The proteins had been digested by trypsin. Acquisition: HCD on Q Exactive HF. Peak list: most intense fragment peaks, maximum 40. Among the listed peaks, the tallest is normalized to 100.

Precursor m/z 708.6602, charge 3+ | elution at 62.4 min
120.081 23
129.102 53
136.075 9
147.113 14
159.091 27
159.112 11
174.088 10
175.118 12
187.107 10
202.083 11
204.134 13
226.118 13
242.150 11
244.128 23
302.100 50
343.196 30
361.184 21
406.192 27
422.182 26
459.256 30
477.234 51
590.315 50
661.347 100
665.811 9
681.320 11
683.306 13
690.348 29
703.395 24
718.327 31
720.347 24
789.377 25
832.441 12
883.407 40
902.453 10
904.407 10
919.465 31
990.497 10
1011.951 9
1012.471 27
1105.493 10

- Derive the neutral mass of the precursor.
  The value is 2122.959 Da, the product of (m/z − 1.00728) and 3.

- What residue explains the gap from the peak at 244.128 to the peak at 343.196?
  For a gap of 99.068, the match is valine (V), with residue mass 99.068.

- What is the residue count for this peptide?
  20 residues long.

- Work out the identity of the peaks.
  147.11: y1, 204.13: y2, 406.19: y4, 477.23: y5, 590.32: y6, 703.40: y7, 832.44: y8, 919.47: y9, 990.50: y10, 244.13: b2, 343.20: b3, 129.10: y1-H2O, 187.11: y2-NH3, 902.45: y9-NH3, 226.12: b2-H2O

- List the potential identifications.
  {"DKVPSM(ox)SDEEASELLASDGK": 0.99}

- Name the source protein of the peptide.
  Arsenate reductase (BSQ49_06990, A0A3Q8CDH4, Liquorilactobacillus hordei), residues 71 to 90.

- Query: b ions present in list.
  b2 and b3.